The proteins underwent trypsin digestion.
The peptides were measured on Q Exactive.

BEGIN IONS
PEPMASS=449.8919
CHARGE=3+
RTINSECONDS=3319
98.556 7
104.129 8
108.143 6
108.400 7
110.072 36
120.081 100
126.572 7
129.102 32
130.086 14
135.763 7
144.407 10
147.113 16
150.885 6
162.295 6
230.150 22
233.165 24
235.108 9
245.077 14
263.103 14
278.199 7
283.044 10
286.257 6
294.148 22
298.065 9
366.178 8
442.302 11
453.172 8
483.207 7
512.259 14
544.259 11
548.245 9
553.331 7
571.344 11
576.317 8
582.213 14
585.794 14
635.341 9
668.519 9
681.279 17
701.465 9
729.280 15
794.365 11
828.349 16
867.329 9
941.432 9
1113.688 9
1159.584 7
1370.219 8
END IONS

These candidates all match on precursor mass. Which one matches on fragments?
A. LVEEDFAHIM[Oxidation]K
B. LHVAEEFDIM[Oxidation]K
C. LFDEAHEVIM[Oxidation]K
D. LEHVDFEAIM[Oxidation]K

Option C, LFDEAHEVIM[Oxidation]K.

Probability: 99%
Annotated peaks: 120.081 = imm F, 110.072 = imm H, 129.102 = y1-18, 233.165 = a2, 230.150 = y2-64, 294.148 = y2, 147.113 = y1, 130.086 = y1-17, 512.259 = y9-64(2+), 571.344 = y5-64, 544.259 = y9(2+), 442.302 = y4-64, 941.432 = b8, 635.341 = y5, 453.172 = DEAH internal, 366.178 = HEV internal